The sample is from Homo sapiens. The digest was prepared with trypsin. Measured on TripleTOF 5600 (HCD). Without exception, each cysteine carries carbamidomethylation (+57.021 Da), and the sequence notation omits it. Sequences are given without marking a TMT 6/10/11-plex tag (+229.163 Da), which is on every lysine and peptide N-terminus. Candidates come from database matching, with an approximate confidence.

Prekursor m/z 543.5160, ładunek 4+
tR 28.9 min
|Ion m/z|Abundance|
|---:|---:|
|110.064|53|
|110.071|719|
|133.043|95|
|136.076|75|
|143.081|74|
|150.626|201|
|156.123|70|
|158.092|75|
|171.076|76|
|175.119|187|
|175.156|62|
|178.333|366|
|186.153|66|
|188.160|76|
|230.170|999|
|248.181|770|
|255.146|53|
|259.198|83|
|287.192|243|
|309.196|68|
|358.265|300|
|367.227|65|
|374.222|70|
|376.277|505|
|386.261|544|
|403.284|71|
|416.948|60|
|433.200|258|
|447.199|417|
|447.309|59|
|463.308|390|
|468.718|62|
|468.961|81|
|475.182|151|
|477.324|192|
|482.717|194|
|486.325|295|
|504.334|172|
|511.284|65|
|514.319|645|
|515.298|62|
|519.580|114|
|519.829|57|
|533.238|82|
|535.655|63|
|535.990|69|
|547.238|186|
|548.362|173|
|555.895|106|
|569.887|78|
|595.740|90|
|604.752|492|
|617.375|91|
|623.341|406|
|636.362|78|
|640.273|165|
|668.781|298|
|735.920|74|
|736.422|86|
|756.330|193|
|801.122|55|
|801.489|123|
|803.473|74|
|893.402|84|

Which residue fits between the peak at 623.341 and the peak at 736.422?
The match is leucine or isoleucine (L/I): gap 113.081, residue mass 113.084.

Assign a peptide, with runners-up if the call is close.
1. HNCDHAEDAGVICSK - 99%

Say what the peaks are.
immonium H (110.071), immonium C(cam) (133.043), cleaved tag (230.170), y1-H2O (358.265), b1 (367.227), y1 (376.277), b5++ (447.199), y2 (463.308), b6++ (482.717), b7++ (547.238), b8++ (604.752), y3 (623.341), b9++ (640.273), b10++ (668.781), y4 (736.422), b4 (756.330)

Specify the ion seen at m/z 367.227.
Ion: b1. m/z: 367.227. Corresponds to the first residue (H), charge 1+.

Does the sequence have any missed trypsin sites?
The peptide contains none.

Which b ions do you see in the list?
b1, b4, b5, b6, b7, b8, b9 and b10.

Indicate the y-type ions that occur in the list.
y1, y2, y3 and y4.